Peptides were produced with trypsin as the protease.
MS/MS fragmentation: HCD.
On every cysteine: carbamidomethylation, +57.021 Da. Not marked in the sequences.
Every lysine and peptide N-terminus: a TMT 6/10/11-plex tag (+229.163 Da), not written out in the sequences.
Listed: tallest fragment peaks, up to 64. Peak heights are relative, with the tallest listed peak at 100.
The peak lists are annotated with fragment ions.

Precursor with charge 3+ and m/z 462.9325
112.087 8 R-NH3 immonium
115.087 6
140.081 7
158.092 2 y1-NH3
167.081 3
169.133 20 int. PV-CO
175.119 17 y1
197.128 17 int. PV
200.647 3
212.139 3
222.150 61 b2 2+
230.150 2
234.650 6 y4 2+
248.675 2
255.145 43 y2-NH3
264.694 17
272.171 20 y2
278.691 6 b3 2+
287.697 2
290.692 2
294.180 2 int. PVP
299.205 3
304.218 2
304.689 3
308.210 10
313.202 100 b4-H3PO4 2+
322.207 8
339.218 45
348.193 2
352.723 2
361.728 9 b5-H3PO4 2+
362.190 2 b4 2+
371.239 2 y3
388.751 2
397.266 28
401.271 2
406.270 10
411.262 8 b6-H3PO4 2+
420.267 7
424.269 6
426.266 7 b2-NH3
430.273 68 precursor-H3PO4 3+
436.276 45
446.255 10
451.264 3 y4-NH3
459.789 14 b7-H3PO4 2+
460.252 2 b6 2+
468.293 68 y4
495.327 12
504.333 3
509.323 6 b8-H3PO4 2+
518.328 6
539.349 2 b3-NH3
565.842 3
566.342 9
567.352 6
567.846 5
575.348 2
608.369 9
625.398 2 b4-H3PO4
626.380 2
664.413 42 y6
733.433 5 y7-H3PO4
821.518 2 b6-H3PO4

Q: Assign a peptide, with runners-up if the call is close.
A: GRLS[Phospho]PVPVPR
Conf.: 0.99
Other possibilities: none

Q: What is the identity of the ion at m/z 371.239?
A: The m/z 371.239 peak is y3, meaning the last 3 residues (VPR), charge 1+.

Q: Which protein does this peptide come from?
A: RNA-binding protein Raly (Raly, Q64012), residues 132 to 141.

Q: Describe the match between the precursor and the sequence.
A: That is an error of +0.7 ppm, since the calculated m/z is 462.9322.